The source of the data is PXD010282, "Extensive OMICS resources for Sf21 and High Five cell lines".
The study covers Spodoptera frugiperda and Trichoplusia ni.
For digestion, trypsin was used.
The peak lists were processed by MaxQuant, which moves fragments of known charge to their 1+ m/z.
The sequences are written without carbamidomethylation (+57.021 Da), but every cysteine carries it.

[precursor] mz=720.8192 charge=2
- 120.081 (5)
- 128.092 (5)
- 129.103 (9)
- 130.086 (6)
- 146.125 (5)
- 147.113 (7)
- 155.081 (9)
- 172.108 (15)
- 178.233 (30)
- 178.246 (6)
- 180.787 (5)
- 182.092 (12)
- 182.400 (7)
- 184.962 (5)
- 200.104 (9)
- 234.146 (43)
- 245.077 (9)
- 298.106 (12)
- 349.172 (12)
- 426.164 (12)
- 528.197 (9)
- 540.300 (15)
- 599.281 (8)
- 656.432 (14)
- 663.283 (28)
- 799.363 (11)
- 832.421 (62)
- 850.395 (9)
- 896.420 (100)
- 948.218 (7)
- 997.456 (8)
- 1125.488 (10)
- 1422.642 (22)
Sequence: QADETPGFM[Oxidation]VN[Deamidated]SK
ID confidence: probable, 90%
Also possible: QADETP[Oxidation]GFMVN[Deamidated]SK [unlikely, 5%]
Molecular formula: C60H93N15O24S
Calculated monoisotopic mass: 1439.6239 Da
Mass error: -0.0 ppm
Intensity explained: 72%
Backbone bonds with an ion: 7 of 12
From protein: Leucine-rich PPR motif-containing protein, mitochondrial (LOC113497831, A0A7E5VYJ3)
Organism: Trichoplusia ni
Order not shown by the fragments: Q1-A2, D3-E4, G7-V10
Assignments for the leading candidate: 147.113 y1; 234.146 y2; 349.172 y3; 799.363 y7; 896.420 y8; 997.456 y9; 200.104 b2; 129.103 y1-H2O; 130.086 y1-NH3; 832.421 y8-CH4SO; 182.092 b2-H2O; 298.106 b3-NH3; 426.164 b4-H2O; 528.197 b5-NH3; 172.108 a2; 155.081 PG internal; 245.077 DE internal; 663.283 PGFM[Oxidation]VN[Deamidated] internal; 120.081 Imm-F